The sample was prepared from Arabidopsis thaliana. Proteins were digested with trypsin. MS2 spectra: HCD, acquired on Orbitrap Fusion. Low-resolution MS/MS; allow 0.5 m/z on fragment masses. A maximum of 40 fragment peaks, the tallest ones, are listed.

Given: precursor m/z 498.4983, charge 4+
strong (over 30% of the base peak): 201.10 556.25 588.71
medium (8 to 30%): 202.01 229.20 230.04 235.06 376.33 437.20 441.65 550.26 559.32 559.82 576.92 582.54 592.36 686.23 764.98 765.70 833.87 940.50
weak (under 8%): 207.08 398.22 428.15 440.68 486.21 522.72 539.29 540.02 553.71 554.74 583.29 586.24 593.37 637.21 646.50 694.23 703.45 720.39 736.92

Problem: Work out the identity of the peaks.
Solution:
376.33: y3 +TKK
592.36: y5 +TD
720.39: y6 +Q
940.50: y8 +GY
764.98: y14^2
833.87: y15^2 +H
556.25: y15^3
588.71: y16^3 +P
229.20: b2 +DL
703.45: y6-NH3
559.32: b6-H2O
201.10: a2
593.37: y5 iso1

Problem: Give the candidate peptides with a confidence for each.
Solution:
- DLPHGGHLSHGYQTDTKK (99%)

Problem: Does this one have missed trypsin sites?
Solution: 1, C-terminal to K17.

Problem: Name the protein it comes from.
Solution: Serine hydroxymethyltransferase 1, mitochondrial (SHM1, Q9SZJ5), residues 171 to 188 (other genes whose proteins hold it: 4).

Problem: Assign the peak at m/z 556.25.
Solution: The peak at m/z 556.25 is assigned to y15^3, which represents the last 15 residues (HGGHLSHGYQTDTKK), charge 3+.